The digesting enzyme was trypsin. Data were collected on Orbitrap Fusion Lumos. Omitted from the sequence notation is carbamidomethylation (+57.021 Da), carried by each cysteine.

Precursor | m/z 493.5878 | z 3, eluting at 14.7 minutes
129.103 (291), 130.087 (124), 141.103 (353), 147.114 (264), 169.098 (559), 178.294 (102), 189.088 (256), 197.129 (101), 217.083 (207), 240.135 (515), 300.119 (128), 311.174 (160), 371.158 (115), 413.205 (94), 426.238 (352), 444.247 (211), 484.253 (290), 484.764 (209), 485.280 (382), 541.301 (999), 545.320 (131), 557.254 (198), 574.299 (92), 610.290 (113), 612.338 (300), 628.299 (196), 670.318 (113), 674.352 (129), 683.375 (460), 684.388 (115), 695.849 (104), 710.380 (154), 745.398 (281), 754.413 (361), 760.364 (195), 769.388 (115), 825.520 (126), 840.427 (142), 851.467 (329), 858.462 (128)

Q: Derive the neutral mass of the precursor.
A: With 1.00728 as the proton mass, (m/z − 1.00728) × 3 = 1477.742 Da.

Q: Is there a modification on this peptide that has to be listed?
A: No, none to report.

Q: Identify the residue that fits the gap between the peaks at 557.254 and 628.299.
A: Difference 71.045, in line with alanine (A) (residue mass 71.037).

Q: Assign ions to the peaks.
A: {"y1-H2O+": 129.103, "y1-NH3+": 130.087, "int(AP-CO)": 141.103, "y1+": 147.114, "int(AP)": 169.098, "a2+": 189.088, "b2+": 217.083, "int(APA)": 240.135, "b3-H2O+": 300.119, "int(APAA)": 311.174, "b4-H2O+": 371.158, "y9++": 426.238, "y4+": 444.247, "y5+": 541.301, "b6+": 557.254, "b7-H2O+": 610.290, "y6+": 612.338, "b7+": 628.299, "y7+": 683.375, "y8+": 754.413, "y9+": 851.467}

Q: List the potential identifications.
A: SETAPAAPAAAPPAEK
Chance of being right: 0.98

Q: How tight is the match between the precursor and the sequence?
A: The mass error is +0.2 ppm, as the calculated m/z is 493.5877.

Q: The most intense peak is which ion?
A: Peak m/z 541.301 -> y5+: the last 5 residues (PPAEK), charge 1+.

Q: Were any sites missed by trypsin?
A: No.